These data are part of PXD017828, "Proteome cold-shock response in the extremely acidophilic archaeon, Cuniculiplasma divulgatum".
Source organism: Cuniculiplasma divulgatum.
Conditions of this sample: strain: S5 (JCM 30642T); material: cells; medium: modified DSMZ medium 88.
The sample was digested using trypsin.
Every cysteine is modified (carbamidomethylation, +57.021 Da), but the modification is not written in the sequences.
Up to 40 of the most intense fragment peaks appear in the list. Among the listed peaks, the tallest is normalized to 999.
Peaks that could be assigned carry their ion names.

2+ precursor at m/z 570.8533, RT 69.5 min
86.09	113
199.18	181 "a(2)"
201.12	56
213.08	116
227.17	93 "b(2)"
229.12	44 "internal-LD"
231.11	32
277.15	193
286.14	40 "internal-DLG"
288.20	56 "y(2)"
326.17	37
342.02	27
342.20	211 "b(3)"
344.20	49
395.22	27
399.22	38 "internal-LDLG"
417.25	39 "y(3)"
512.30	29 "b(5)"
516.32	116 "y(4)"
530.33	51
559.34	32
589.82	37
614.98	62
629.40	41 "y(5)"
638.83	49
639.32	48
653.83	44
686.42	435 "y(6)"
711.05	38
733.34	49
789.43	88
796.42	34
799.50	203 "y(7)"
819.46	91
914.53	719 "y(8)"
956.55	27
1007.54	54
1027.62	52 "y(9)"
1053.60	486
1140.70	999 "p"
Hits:
- LLDLGIVEIR | 99%
Mass error: +0.6 ppm; Backbone bonds with an ion: 8 of 9; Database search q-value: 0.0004; From protein: Amino acid-binding ACT domain protein (CPM_0303, A0A1N5SS79); Taxon: Cuniculiplasma divulgatum; Residues whose order the peaks leave open: I9-R10